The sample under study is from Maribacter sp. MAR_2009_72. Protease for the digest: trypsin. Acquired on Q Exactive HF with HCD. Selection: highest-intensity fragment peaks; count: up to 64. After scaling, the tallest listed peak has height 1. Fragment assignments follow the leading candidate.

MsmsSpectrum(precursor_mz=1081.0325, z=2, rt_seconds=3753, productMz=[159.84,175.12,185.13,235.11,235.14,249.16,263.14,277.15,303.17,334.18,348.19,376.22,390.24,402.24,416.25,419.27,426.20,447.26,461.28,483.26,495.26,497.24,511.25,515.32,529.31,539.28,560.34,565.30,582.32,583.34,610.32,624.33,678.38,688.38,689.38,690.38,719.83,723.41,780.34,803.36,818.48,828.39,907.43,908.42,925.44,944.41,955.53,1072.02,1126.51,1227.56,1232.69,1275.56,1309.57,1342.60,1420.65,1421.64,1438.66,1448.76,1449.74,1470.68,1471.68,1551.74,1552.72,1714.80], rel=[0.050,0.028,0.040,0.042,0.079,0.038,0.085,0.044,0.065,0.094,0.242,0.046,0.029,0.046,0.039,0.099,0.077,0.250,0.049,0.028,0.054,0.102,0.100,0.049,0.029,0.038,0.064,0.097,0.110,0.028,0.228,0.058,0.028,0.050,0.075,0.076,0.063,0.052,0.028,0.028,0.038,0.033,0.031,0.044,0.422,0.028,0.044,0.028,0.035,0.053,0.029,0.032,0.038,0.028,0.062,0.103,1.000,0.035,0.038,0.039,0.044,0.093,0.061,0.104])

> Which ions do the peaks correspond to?
b2 (185.13), int AY (235.11), int YV-CO (235.14), int YI-CO (249.16), int YV (263.14), int YI (277.15), int AYV (334.18), b3 (348.19), int VYI (376.22), a4 (419.27), int YVY (426.20), b4 (447.26), y4 (495.26), int YVYI (539.28), a5 (582.32), b5 (610.32), y13²⁺ (719.83), b6 (723.41), y7 (828.39), y16²⁺ (907.43), y8-NH3 (908.42), y8 (925.44), precursor-H2O²⁺ (1072.02), y10 (1126.51), y11 (1227.56), y13-H2O (1420.65), y13-NH3 (1421.64), y13 (1438.66), y14 (1551.74), y15 (1714.80)

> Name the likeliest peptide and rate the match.
LAYVYIPNTSNPGFESFNK
Reliability: firm

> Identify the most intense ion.
At m/z 1438.66 the ion is y13, which denotes the last 13 residues (PNTSNPGFESFNK), charge 1+.

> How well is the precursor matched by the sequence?
Taking 1081.0337 as the calculated m/z, the error equals -1.1 ppm.